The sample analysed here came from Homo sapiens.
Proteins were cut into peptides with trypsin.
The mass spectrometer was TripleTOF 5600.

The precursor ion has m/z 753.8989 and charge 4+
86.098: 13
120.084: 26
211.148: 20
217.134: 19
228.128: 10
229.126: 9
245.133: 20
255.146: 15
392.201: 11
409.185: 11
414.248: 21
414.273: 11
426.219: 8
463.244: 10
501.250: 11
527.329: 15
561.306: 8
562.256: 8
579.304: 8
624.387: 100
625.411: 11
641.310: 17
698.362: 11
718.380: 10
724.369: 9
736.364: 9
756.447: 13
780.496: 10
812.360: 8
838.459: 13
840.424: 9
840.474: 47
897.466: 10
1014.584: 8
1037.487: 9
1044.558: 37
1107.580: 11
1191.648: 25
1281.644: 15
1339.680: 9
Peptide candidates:
* QLDSYKNGFLNLALPFFGFSEPLAAPR, probability 0.90
PTMs: none; Molecular formula: C143H210N34O38; Error: +4.0 ppm; Matched intensity: 61%; Bond coverage: 7 of 26; Residues the ladder does not order: Q1-L14, P15-F16, G18-F19, S20-E21, A24-R27
Annotation:
86.098: 13 <imm. L/I>
120.084: 26 <imm. F>
211.148: 20 <int. LP>
217.134: 19 <int. PF-CO>
228.128: 10 <?>
229.126: 9 <?>
245.133: 20 <int. PF>
255.146: 15 <y2-NH3>
392.201: 11 <int. PFF>
409.185: 11 <?>
414.248: 21 <y4>
414.273: 11 <?>
426.219: 8 <b4-H2O>
463.244: 10 <?>
501.250: 11 <?>
527.329: 15 <y5>
561.306: 8 <?>
562.256: 8 <?>
579.304: 8 <?>
624.387: 100 <y6>
625.411: 11 <?>
641.310: 17 <?>
698.362: 11 <?>
718.380: 10 <y13++>
724.369: 9 <b13-NH3++>
736.364: 9 <?>
756.447: 13 <?>
780.496: 10 <?>
812.360: 8 <?>
838.459: 13 <?>
840.424: 9 <?>
840.474: 47 <y8>
897.466: 10 <?>
1014.584: 8 <?>
1037.487: 9 <?>
1044.558: 37 <y10>
1107.580: 11 <?>
1191.648: 25 <y11>
1281.644: 15 <?>
1339.680: 9 <?>